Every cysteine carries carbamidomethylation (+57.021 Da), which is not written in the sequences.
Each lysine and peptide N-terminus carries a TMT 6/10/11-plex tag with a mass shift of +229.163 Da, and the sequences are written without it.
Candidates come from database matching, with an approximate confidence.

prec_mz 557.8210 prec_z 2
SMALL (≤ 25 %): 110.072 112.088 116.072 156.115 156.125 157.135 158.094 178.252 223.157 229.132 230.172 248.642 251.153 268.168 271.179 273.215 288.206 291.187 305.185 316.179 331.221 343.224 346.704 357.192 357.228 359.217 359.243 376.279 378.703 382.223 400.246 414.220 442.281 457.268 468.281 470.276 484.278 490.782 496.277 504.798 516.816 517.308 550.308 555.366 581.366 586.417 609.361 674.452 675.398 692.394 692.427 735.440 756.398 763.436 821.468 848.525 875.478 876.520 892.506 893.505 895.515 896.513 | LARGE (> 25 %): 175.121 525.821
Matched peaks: 175.12 is y1 +R, 288.21 is y2 +L, 359.24 is y3 +A, 359.22 is b1 +E, 496.28 is b2 +H, 609.36 is b3 +L, 756.40 is b4 +M(ox), 378.70 is b4++, 414.22 is b5++ +A, 158.09 is y1-NH3, 271.18 is y2-NH3, 442.28 is y4-CH4SO, 555.37 is y5-CH4SO, 692.43 is y6-CH4SO, 692.39 is b4-CH4SO, 763.44 is b5-CH4SO, 876.52 is b6-CH4SO, 331.22 is a1, 468.28 is a2, 581.37 is a3, 525.82 is precursor-CH4SO++, 110.07 is immonium H, 112.09 is immonium R-NH3, 230.17 is whole tag
Ranking:
- EHLM(ox)ALR 99%
Modified residues: oxidation on M4; Error: +9.6 ppm; Matched intensity: 61%; Backbone bonds with an ion: 6 of 6; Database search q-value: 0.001; Source protein: Ribonuclease HII (rnhB, B8FRK8); Precursor neutral mass: 1113.627 Da

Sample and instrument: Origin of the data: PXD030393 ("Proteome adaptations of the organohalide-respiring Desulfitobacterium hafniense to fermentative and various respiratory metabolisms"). The sample was obtained from Desulfitobacterium hafniense DCB-2. Conditions of this sample: strain: DCB-2; material: cells; extract: OFF-Gel peptide fraction; fraction: 09. Enzymatic digestion was performed using trypsin. Fragmentation was carried out by HCD, with Orbitrap Fusion Lumos as the instrument.